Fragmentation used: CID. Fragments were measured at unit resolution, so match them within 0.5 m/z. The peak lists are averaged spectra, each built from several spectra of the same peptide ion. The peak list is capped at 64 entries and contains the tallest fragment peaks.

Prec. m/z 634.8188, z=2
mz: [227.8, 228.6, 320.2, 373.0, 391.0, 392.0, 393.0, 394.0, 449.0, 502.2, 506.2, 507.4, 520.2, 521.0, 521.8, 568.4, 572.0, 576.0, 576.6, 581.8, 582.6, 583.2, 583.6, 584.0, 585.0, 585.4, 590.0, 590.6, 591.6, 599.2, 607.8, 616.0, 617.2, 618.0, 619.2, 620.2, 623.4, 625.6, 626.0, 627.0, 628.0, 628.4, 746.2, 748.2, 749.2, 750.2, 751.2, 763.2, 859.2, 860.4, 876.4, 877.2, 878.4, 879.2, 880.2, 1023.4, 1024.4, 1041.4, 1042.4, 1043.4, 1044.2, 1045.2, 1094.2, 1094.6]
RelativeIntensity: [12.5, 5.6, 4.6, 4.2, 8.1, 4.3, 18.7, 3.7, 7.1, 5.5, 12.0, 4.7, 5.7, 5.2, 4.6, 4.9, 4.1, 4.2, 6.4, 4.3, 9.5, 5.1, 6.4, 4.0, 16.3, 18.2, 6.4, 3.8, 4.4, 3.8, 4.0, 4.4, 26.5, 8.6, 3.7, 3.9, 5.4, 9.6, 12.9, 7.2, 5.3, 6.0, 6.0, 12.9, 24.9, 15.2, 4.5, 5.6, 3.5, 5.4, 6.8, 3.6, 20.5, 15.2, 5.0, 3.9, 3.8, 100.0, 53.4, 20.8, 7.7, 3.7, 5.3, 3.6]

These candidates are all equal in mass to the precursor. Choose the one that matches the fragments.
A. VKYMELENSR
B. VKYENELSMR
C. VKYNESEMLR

Best fit: B
Matching the b and y ions to the spectrum gives 9 for A, 13 for B and 7 for C.

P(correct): 99%
Peak assignments: y3+ (393.0) | y4+ (506.2) | y6+ (749.2) | y7+ (878.4) | y8+ (1041.4) | y9++ (585.4) | b2+ (227.8) | b3+ (391.0) | b4+ (520.2) | b6+ (763.2) | b7+ (876.4) | b9+ (1094.6) | y7-H2O+ (860.4) | y8-H2O+ (1023.4) | b4-H2O+ (502.2) | b6-NH3+ (746.2) | b5-NH3+ or y5-H2O+ (617.2) | prec-H2O++ (626.0) | y3+ M+1 (394.0) | y4+ M+1 (507.4) | y6+ M+1 (750.2) | y8+ M+1 (1042.4)